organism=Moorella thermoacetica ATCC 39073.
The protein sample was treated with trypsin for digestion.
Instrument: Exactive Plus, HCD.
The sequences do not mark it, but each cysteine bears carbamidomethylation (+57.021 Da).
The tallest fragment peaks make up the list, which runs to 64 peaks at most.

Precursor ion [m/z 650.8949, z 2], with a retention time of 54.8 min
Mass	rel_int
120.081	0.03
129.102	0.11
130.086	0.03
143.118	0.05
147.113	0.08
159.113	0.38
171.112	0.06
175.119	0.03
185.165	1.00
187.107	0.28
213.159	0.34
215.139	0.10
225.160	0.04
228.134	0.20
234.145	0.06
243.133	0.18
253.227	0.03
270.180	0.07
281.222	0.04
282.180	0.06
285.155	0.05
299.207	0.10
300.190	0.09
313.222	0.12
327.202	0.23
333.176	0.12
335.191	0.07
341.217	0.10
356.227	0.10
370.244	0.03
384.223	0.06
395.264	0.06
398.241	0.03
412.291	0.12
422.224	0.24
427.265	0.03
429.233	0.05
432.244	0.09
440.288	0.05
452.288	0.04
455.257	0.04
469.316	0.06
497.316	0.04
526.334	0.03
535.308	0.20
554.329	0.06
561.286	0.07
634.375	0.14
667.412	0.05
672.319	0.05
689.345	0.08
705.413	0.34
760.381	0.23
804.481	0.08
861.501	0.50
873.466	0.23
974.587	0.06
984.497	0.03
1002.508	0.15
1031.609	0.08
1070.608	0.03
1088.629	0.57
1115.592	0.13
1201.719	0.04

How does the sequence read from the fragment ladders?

The 2+ precursor at m/z 650.8949 corresponds to a neutral mass of 1299.775 Da.

y series read C-terminus first; origin at water plus a proton (19.018):
y1 147.113: +128.095 = K
y2 234.145: +87.032 = S
y3 335.191: +101.046 = T
y4 422.224: +87.033 = S
y5 535.308: +113.084 = L/I
y6 634.375: +99.067 = V
y7 705.413: +71.038 = A
y8 804.481: +99.068 = V
y9 861.501: +57.020 = G
y10 974.587: +113.086 = L/I
y11 1031.609: +57.022 = G
y12 1088.629: +57.020 = G
y13 1201.719: +113.090 = L/I
End of the y ladder to MH+: 99.06 = V

b series, read from the N-terminus, starting from a proton (1.007):
b2 213.159: +212.152 = a mass that would fit L/I + V
b3 270.180: +57.021 = G
b4 327.202: +57.022 = G
b5 440.288: +113.086 = L/I
b? 667.412: +227.124 = a mass that would fit A + R, or L/I + N, or Q + V

The peptide matched here is VLGGLGVAVISTSK; its mass is calculated as 1299.776 Da. These steps cannot tell L from I.

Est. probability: 99%
Ion assignments: y(1)-18 129.102, y(1)-17 130.086, LG-28 internal 143.118, y(1) 147.113, LG internal 171.112, a(2) 185.165, b(2) 213.159, LGG internal 228.134, y(2) 234.145, b(3) 270.180, GGLG internal 285.155, a(4) 299.207, b(4) 327.202, y(3) 335.191, LGGL internal 341.217, a(5) 412.291, y(4) 422.224, b(5) 440.288, y(5) 535.308, y(6) 634.375, b(8) 667.412, y(7) 705.413, y(8) 804.481, y(9) 861.501, y(10) 974.587, y(11) 1031.609, y(12) 1088.629, y(13) 1201.719
Likely co-fragmented peptide: SVLELAQEVGEK (2+), giving b(2) 187.107, b(3) 300.190, y(3) 333.176, b(4) 429.233, y(4) 432.244, y(5) 561.286, y(6) 689.345, y(7) 760.381, y(8) 873.466, y(9) 1002.508, y(10) 1115.592